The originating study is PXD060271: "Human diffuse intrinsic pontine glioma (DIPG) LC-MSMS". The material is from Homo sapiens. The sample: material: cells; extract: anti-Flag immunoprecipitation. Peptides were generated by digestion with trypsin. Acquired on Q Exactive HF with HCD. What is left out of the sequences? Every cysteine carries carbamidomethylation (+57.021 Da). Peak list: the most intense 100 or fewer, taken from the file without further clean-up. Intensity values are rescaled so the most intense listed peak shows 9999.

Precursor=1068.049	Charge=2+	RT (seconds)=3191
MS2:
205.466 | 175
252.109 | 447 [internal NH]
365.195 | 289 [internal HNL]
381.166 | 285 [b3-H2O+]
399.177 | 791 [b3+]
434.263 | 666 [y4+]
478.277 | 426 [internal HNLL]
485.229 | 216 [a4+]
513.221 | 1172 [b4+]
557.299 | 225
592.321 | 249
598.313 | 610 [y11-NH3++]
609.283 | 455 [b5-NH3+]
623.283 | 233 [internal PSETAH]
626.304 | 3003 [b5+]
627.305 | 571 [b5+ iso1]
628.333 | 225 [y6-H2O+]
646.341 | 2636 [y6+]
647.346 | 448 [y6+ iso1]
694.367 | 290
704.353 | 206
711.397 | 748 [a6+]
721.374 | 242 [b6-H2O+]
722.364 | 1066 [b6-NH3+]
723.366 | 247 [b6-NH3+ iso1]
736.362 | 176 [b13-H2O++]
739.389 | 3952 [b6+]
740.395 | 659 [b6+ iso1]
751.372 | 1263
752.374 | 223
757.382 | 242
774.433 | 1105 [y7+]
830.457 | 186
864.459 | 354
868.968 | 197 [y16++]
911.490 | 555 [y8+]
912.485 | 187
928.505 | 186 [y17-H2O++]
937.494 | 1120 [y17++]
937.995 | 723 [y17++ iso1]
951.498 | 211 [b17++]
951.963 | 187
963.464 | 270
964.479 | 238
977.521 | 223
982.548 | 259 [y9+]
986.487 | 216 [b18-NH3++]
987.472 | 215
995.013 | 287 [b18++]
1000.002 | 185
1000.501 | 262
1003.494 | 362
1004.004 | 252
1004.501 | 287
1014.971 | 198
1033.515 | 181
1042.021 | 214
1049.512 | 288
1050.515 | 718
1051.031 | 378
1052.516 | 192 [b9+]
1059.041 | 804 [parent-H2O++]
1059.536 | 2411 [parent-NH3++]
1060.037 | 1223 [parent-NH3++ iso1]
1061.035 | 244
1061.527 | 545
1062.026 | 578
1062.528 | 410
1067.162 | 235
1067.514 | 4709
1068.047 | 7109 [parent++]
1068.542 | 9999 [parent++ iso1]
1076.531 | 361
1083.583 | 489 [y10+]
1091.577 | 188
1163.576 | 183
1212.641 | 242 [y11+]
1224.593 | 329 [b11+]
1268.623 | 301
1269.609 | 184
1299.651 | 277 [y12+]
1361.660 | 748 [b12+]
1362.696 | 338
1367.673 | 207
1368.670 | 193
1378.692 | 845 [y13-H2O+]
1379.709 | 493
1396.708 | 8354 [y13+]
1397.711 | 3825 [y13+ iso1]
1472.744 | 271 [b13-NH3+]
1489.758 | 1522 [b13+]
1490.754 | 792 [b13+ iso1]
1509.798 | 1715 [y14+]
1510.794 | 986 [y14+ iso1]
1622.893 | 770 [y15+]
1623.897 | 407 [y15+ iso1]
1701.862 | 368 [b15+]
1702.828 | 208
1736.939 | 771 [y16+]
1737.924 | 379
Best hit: FNHNLLPSETAHKPDLSSK
Confidence in the match: 99%
Modifications: none; Elemental formula: C94H147N27O30; Matched intensity: 79%; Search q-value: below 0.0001; From protein: Tight junction protein 1 (TJP1, Q07157); Measured neutral mass: 2134.083 Da; Stretches of unproven order: F1-N2, P14-D15, L16-S17